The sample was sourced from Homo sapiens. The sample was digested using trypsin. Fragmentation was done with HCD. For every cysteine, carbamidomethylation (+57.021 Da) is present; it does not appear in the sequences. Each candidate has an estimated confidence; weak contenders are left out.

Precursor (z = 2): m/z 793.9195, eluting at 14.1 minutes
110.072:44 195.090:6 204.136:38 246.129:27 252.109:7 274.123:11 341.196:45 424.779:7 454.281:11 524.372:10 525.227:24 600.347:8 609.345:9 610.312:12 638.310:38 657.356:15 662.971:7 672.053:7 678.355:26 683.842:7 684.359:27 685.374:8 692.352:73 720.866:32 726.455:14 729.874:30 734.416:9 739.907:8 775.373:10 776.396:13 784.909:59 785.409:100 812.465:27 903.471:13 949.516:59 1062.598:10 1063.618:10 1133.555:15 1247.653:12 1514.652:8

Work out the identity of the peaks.
204.136 is y2 +GK, 341.196 is y3 +H, 454.281 is y4 +L, 684.359 is y6 +TE, 812.465 is y7 +K, 949.516 is y8 +H, 1062.598 is y9 +L, 600.347 is y10^2 +H, 657.356 is y11^2 +N, 274.123 is b2 +CI, 525.227 is b4 +NH, 638.310 is b5 +L, 775.373 is b6 +H, 903.471 is b7 +K, 1133.555 is b9 +TE, 692.352 is b11^2 +LH, 720.866 is b12^2 +G, 683.842 is b11-NH3^2, 246.129 is a2, 610.312 is a5, 784.909 is prec-H2O^2, 785.409 is prec-NH3^2, 195.090 is internal-HG, 252.109 is internal-NH, 110.072 is imm. H

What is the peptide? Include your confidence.
CINHLHKTELHGK
Reliability: high, 99%

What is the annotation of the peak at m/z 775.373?
The m/z 775.373 peak is b6, meaning the first 6 residues (CINHLH), charge 1+.

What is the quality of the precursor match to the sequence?
Theory gives m/z 793.9146; the error is then +6.1 ppm.

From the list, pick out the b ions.
b2, b4, b5, b6, b7, b9, b11 and b12.

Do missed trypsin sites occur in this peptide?
1, after K7.